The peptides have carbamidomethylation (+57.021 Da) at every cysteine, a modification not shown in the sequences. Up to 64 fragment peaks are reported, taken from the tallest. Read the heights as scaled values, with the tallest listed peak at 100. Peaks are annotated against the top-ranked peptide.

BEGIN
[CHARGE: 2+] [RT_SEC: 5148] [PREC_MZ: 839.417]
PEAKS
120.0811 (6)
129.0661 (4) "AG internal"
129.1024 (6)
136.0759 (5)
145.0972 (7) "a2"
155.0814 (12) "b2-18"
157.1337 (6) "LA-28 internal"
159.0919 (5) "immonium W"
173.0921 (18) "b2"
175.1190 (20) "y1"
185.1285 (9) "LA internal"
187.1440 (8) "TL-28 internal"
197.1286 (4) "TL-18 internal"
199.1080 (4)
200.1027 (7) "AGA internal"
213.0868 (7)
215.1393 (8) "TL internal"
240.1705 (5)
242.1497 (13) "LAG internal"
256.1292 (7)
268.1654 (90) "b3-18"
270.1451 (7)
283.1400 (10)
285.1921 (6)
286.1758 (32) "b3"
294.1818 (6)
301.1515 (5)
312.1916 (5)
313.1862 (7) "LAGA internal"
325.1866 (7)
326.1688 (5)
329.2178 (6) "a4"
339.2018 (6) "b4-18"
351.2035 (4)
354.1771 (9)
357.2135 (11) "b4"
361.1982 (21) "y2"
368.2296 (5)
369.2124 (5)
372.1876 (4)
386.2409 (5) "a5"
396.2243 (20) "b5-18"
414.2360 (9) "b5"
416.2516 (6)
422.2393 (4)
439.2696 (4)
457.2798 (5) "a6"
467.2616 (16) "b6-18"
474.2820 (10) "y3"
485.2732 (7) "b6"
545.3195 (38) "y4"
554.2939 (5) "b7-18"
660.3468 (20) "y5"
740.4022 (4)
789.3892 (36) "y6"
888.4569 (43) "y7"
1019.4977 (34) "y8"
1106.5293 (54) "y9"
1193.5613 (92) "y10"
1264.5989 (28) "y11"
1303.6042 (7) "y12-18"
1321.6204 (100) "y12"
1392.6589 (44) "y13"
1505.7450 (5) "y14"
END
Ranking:
1. ATLAGASSMVEDAIWR	99%
Modifications: none
Elemental formula: C72H116N20O24S
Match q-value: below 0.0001
Order not fixed by the main ion series: A1-T2

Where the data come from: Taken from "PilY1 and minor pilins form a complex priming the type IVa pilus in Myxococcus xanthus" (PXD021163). The sample analysed here came from Myxococcus xanthus DK 1622. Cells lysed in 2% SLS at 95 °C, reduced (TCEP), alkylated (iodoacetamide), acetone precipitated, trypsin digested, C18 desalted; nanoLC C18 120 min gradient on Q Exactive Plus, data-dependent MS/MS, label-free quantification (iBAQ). Sample details: strain: DK1622 derivative. Enzymatic digestion was performed using trypsin.